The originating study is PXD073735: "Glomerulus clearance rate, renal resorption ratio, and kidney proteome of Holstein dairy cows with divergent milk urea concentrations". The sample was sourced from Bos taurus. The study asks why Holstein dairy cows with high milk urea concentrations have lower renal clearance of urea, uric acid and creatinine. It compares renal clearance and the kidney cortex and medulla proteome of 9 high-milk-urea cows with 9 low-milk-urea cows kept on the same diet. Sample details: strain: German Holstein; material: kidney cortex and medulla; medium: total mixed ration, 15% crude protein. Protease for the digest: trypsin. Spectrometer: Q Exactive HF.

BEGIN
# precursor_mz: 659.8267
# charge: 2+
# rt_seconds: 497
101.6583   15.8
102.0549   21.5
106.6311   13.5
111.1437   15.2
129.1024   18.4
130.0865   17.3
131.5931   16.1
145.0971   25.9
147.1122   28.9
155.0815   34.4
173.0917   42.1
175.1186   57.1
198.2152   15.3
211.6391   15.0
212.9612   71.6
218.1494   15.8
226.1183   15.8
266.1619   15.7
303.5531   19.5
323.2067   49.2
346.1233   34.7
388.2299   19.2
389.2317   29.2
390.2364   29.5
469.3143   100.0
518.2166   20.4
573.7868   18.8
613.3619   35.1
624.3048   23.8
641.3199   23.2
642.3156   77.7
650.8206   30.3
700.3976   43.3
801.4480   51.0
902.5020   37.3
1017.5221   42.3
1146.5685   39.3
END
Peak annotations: 102.0549 (imm E), 129.1024 (y1-H2O), 130.0865 (y1-NH3), 145.0971 (a2), 147.1122 (y1), 155.0815 (b2-H2O), 173.0917 (b2), 323.2067 (internal PPK), 346.1233 (internal TED), 469.3143 (y4), 518.2166 (b5), 573.7868 (y11²⁺), 613.3619 (y6), 624.3048 (y12²⁺), 650.8206 (precursor-H2O²⁺), 700.3976 (y7), 801.4480 (y8), 902.5020 (y9), 1017.5221 (y10), 1146.5685 (y11)
Best candidate: ATEDTTSGSPPKK
Estimated probability: 0.99
Calculated mass: 1317.6412 Da
Explained intensity: 61%
Cleavages seen: 9 of 12
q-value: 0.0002
From protein: Apoptosis inhibitor 5 (API5, E1BEI0)
Measured neutral mass: 1317.639 Da